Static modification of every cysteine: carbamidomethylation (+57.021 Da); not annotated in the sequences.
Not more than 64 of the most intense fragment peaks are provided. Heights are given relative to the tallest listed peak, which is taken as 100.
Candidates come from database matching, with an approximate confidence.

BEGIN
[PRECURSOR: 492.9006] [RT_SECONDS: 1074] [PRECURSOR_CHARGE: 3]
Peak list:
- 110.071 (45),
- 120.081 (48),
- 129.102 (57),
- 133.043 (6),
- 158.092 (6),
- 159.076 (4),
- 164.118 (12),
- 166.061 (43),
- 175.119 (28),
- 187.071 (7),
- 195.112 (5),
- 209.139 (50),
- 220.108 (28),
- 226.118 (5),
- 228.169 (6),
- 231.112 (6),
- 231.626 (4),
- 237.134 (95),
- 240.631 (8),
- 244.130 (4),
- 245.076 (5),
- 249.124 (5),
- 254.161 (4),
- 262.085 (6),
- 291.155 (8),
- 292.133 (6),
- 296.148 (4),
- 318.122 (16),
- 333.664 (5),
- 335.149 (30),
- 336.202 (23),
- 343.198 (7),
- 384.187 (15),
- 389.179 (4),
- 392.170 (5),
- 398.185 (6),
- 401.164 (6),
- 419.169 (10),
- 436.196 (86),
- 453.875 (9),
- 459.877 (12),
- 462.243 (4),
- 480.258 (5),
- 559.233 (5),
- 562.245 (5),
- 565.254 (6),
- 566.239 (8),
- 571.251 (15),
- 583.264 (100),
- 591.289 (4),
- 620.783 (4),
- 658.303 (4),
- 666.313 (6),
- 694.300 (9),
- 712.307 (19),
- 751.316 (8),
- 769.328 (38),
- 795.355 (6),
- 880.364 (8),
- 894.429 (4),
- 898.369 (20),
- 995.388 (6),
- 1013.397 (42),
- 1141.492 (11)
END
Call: VHVKDEGEFTCR 99%
Chemical formula: C62H97N19O21S
Precursor error: -1.9 ppm
Explained intensity: 76%
Backbone bonds with an ion: 11 of 11
Stretches of unproven order: none
Annotation: 583.264 = y4, 237.134 = b2, 436.196 = y3, 209.139 = a2, 120.081 = imm F, 110.071 = imm H, 1013.397 = y8, 769.328 = y6, 335.149 = y2, 175.119 = y1, 336.202 = b3, 898.369 = y7, 712.307 = y5, 318.122 = y2-17, 571.251 = y9^2, 459.877 = y11^3, 1141.492 = y9, 419.169 = y3-17, 694.300 = y5-18, 880.364 = y7-18, 751.316 = y6-18, 566.239 = y4-17, 187.071 = int(EG), 343.198 = int(VKD), 565.254 = y4-18, 158.092 = y1-17, 995.388 = y8-18, 262.085 = int(TC), 292.133 = y4^2, 228.169 = int(VK), 231.112 = int(FT-18), 133.043 = imm C(cam), 245.076 = int(DE), 480.258 = int(HVKD), 562.245 = y9-18^2, 249.124 = int(FT), 894.429 = b8, 244.130 = int(KD), 159.076 = int(EG-28), 620.783 = y10^2

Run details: Conditions of this sample: run type: standard. Precursors were fragmented using HCD. The sample consists of synthetic peptides.